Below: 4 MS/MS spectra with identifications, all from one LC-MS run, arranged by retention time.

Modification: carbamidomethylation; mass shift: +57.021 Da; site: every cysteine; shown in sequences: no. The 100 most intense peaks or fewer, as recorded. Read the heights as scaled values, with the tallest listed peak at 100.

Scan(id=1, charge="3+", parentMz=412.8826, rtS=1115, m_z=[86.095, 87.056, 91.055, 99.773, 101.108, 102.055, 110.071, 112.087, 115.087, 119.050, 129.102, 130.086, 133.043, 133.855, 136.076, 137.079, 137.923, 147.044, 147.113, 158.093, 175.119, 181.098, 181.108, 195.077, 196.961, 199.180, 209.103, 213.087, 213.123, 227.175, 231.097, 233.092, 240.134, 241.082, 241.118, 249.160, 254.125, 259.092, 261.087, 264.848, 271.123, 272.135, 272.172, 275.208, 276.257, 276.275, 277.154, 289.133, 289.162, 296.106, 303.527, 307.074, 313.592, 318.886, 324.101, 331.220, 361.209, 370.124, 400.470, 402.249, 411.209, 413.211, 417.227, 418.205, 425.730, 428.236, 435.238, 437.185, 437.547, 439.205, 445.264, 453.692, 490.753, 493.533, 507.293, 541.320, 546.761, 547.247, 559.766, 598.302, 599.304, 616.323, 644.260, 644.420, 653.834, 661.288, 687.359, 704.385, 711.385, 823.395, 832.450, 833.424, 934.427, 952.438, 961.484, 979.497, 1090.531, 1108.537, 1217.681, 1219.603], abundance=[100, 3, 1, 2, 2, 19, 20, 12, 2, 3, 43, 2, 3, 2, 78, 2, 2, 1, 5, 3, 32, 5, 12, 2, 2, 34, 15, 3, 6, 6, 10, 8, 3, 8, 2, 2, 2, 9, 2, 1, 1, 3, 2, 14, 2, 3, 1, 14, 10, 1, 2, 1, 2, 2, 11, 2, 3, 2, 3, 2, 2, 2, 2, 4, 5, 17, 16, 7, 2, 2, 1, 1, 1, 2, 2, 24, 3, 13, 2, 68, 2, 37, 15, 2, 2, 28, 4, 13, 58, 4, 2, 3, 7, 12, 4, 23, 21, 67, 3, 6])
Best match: KEEEYLNRR (very high)
Modifications: none
Bonds covered: 7 of 8
Assigned peaks:
175.119: y_1
331.220: y_2
445.264: y_3
361.209: y_5 2+
425.730: y_6 2+
979.497: y_7
1108.537: y_8
158.093: y_1-NH3
428.236: y_3-NH3
541.320: y_4-NH3
704.385: y_5-NH3
832.450: y_6-H2O
833.424: y_6-NH3
961.484: y_7-H2O
1090.531: y_8-H2O
240.134: b_2-H2O
241.118: b_2-NH3
661.288: b_5-H2O
101.108: a_1
231.097: int. EE-CO
241.082: int. EE-H2O
249.160: int. YL-CO
259.092: int. EE
277.154: int. YL
86.095: imm. L/I
87.056: imm. N
102.055: imm. E
112.087: imm. R-NH3
136.076: imm. Y
137.079: imm. Y isotope

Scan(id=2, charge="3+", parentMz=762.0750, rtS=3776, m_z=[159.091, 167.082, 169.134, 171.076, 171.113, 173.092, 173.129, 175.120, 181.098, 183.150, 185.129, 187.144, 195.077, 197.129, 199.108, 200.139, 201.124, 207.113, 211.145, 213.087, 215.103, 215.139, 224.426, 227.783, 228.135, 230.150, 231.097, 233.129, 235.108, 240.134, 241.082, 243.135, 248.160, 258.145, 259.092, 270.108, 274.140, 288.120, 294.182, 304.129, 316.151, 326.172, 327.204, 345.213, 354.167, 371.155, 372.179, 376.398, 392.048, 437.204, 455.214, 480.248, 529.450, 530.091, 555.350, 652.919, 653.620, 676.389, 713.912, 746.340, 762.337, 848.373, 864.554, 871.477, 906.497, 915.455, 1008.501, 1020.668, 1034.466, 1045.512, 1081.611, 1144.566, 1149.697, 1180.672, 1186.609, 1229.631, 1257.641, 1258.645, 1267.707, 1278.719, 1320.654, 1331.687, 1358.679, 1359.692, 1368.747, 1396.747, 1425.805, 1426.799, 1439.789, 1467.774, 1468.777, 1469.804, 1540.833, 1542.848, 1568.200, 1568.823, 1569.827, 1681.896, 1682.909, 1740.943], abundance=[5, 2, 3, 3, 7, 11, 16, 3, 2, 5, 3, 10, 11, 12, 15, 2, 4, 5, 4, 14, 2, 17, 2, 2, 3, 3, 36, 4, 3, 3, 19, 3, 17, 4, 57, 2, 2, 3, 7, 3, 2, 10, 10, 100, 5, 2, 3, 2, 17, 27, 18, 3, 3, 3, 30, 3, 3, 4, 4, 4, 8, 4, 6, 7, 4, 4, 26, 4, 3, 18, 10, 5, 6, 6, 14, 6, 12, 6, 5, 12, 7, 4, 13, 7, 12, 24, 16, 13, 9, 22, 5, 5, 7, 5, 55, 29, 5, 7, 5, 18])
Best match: EEITATDVFEERPVLPLPTK (very high)
Modifications: none
Bonds covered: 10 of 19
Assigned peaks:
248.160: y_2
345.213: y_3
555.350: y_5
864.554: y_8
1149.697: y_10
1425.805: y_12
1740.943: y_15
906.497: y_16 2+
259.092: b_2
372.179: b_3
230.150: y_2-H2O
327.204: y_3-H2O
241.082: b_2-H2O
354.167: b_3-H2O
455.214: b_4-H2O
231.097: a_2
270.108: int. ATD-H2O
274.140: int. TAT
288.120: int. ATD
316.151: int. TDV
1426.799: y_12 isotope

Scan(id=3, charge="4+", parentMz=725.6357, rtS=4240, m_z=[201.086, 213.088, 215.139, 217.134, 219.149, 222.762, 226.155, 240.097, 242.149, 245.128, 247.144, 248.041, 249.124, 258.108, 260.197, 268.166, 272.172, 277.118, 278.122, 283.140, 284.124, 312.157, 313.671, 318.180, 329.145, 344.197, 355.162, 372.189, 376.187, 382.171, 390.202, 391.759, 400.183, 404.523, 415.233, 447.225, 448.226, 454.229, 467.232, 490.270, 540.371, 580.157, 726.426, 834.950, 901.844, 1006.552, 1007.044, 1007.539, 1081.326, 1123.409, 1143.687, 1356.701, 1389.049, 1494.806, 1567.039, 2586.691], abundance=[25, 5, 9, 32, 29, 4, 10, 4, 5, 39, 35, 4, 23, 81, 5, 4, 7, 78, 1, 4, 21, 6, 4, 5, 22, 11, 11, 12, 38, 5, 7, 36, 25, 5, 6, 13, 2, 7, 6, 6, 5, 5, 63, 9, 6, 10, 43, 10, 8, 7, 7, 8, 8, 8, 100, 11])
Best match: AGEAAVFEIPFVASPKPTVTWSWRPR (high)
Modifications: none
Bonds covered: 7 of 25
Assigned peaks:
272.172: y_2
834.950: y_14 2+
1006.552: y_17 2+
258.108: b_3
329.145: b_4
400.183: b_5
1007.044: b_20 2+
240.097: b_3-H2O
382.171: b_5-H2O
372.189: a_5
242.149: int. AAV
318.180: int. AVF
344.197: int. PFV
376.187: int. VFE
390.202: int. FEI
415.233: int. PFVA
447.225: int. AVFE
448.226: int. AVFE isotope
1007.539: b_20 2+ isotope

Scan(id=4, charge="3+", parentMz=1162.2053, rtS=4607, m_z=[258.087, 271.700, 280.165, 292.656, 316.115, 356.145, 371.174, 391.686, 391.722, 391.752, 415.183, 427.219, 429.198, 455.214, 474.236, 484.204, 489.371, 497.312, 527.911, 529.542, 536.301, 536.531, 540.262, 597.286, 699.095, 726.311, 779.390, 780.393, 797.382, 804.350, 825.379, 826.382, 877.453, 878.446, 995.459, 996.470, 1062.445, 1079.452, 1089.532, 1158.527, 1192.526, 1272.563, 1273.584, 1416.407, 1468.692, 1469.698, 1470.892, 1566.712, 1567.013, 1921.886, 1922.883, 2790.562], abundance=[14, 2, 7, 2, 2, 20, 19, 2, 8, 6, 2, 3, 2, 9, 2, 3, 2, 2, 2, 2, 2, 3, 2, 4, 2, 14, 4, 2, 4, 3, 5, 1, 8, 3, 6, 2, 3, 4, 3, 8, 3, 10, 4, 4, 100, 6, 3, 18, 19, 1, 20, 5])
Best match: SVADEIGEDYIPCLPEEVPVNYSENEEFLK (high)
Modifications: only the fixed ones
Bonds covered: 9 of 29
Assigned peaks:
536.301: y_4
779.390: y_6
995.459: y_8
1158.527: y_9
1272.563: y_10
1468.692: y_12
1922.883: y_16
1079.452: b_10
1192.526: b_11
484.204: b_5-H2O
597.286: b_6-H2O
258.087: int. PC
356.145: int. PEE
371.174: int. IPC
429.198: int. ADEI
726.311: int. PCLPEE
780.393: y_6 isotope
996.470: y_8 isotope
1469.698: y_12 isotope

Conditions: Organism of origin: Schistosoma mansoni. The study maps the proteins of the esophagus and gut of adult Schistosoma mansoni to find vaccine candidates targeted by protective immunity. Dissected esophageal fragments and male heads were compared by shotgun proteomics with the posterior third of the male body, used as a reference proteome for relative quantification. Adult worms perfused from mice at 45 days, fixed in RNAlater, microdissected; sonicated, RapiGest denaturation, reduction/alkylation, trypsin digestion; nano-LC-MS/MS DDA on Q Exactive HF, Orbitrap Fusion (CID/HCD) or Q Exactive (geLC). The digesting enzyme was trypsin.